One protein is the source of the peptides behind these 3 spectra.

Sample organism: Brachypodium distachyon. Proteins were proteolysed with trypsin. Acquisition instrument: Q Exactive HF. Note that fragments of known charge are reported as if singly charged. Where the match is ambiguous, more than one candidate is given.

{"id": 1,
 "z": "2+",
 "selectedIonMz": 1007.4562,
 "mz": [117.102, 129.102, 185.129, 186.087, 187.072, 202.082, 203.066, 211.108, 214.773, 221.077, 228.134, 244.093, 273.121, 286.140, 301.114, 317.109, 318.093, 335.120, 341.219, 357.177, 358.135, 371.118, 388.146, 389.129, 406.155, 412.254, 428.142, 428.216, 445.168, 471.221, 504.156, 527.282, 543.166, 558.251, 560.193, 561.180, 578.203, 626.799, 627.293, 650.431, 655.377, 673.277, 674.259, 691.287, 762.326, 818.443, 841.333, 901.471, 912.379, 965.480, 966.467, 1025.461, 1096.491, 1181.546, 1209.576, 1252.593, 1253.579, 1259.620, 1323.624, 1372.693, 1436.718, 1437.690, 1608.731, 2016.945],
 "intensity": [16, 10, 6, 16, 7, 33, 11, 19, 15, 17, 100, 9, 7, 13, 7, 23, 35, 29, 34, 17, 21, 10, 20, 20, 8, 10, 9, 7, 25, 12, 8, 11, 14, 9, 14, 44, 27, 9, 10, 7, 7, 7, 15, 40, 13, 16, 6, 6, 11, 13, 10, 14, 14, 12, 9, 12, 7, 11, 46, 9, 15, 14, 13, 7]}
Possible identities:
- VQLADKYM[Oxidation]SEAALGDANSD (99%)
Fragment annotation:
ion	m/z
y2+	221.08
y3+	335.12
y4+	406.16
y6+	578.20
y7+	691.29
y8+	762.33
b2+	228.13
b3+	341.22
b4+	412.25
b5+	527.28
b6+	655.38
b7+	818.44
b8+	965.48
b10+	1181.55
b11+	1252.59
b11++	626.80
b12+	1323.62
b13+	1436.72
b15+	1608.73
y2-H2O+	203.07
y3-H2O+	317.11
y3-NH3+	318.09
y4-H2O+	388.15
y4-NH3+	389.13
y5-NH3+	504.16
y6-H2O+	560.19
y6-NH3+	561.18
y7-H2O+	673.28
y7-NH3+	674.26
b2-NH3+	211.11
b8-CH4SO+	901.47
b12-CH4SO+	1259.62
int(LA)	185.13
int(AN)	186.09
int(AD)	187.07
int(NS)	202.08
int(GDA)	244.09
int(ANS)	273.12
int(LGD)	286.14
int(DAN)	301.11
int(ALGD)	357.18
int(GDAN)	358.14
int(QLAD)	428.22

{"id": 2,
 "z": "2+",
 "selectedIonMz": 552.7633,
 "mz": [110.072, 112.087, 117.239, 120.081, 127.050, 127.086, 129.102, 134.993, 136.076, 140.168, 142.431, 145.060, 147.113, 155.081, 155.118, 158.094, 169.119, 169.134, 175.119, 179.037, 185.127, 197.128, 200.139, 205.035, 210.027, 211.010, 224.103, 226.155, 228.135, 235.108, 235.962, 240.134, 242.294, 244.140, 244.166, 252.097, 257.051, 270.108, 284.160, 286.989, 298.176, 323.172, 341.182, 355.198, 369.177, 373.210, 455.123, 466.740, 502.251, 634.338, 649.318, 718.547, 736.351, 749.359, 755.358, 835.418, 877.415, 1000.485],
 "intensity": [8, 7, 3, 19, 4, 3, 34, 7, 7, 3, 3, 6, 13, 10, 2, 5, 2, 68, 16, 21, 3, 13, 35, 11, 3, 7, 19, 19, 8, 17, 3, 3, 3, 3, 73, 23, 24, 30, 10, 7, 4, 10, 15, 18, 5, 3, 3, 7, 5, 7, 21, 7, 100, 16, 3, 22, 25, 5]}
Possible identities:
- DGPVSFEQ[Deamidated]PK (99%)
Fragment annotation:
ion	m/z
y1+	147.11
y2+	244.17
y3+	373.21
y4+	502.25
y5+	649.32
y6+	736.35
y7+	835.42
y8++	466.74
b3+	270.11
b4+	369.18
y1-H2O+	129.10
y2-H2O+	226.16
y3-H2O+	355.20
b3-H2O+	252.10
a2+	145.06
a4+	341.18
int(PVS)	284.16
imm. F	120.08

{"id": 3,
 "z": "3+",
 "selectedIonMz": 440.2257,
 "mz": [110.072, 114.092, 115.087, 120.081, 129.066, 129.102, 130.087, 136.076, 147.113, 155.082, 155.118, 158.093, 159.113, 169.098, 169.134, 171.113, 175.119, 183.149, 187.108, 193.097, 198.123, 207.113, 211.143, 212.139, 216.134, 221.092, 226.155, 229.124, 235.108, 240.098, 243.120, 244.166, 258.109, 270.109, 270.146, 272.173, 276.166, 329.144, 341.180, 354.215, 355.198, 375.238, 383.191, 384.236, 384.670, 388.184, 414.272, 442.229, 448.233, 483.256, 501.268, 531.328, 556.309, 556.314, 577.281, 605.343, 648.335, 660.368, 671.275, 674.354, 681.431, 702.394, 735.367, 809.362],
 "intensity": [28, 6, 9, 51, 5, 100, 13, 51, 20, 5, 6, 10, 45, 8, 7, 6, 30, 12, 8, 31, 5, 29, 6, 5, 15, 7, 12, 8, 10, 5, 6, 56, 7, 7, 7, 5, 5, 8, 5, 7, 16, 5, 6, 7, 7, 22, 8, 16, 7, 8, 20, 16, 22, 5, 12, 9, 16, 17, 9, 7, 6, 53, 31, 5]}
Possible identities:
- SKDGPVSFEQPK (99%)
Fragment annotation:
ion	m/z
y1+	147.11
y2+	244.17
y4+	501.27
y5+	648.34
y6+	735.37
b2+	216.13
b4+	388.18
b5++	243.12
y1-H2O+	129.10
y1-NH3+	130.09
y2-H2O+	226.16
y3-H2O+	354.22
y3-NH3+	355.20
y4-H2O+	483.26
b2-H2O+	198.12
int(DGP)	270.11
int(GPVS)	341.18
imm. F	120.08

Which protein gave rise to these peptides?
Ribulose bisphosphate carboxylase/oxygenase activase, chloroplastic (LOC100836073, I1IJ15).

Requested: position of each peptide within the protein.
SKDGPVSFEQPK (367-378), DGPVSFEQPK (369-378), VQLADKYMSEAALGDANSD (401-419).

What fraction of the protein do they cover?
31/465 residues (7%).